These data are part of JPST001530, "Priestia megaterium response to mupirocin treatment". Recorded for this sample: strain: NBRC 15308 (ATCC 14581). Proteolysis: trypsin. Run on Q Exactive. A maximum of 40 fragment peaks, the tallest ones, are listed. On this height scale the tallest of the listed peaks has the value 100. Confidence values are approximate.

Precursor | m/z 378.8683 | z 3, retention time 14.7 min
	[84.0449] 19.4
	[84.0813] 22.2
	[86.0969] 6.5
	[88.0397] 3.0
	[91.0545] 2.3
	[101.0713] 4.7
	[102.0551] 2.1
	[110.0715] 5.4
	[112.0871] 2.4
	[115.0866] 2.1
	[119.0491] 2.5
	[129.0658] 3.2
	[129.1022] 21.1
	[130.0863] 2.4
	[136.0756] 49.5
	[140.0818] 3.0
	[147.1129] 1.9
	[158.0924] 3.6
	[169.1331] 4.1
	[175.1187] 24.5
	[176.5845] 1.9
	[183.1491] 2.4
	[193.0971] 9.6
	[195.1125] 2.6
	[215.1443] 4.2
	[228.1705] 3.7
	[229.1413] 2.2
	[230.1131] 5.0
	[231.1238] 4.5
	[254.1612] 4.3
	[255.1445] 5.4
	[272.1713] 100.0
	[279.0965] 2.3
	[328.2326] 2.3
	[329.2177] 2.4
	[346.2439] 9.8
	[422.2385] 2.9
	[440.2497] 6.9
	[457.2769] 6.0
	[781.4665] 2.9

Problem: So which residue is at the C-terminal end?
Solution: Arginine, written R.

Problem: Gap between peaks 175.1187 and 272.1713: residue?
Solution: Spacing 97.0526 -> proline (P), residue mass 97.0528.

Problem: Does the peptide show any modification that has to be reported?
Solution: No, none to report.

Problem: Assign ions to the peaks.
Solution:
ion	m/z
y1	175.1187
y2	272.1713
b2	228.1705
b3	329.2177
b4	457.2769
b4++	229.1413
y1-NH3	158.0924
y2-H2O	254.1612
y2-NH3	255.1445
b4-NH3	440.2497
internal-AG	129.0658
internal-TQ	230.1131
internal-YD	279.0965
imm. Q-NH3	84.0449
imm. K-NH3	84.0813
imm. D	88.0397
imm. Q	101.0713
imm. R-NH3	112.0871
imm. Y	136.0756

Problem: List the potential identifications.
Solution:
- KVTQAGYDPR: 0.99

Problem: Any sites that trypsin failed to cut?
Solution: Cleavage did not occur after K1; the total is 1.

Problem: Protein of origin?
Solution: Chemotaxis protein (BG04_4857, A0A0B6AZU4), residues 126 to 135.

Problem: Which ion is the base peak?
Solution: It is y2 at m/z 272.1713: the last 2 residues (PR), charge 1+.

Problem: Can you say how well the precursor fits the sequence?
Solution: By calculation the m/z is 378.8683, which means an error of +0.1 ppm.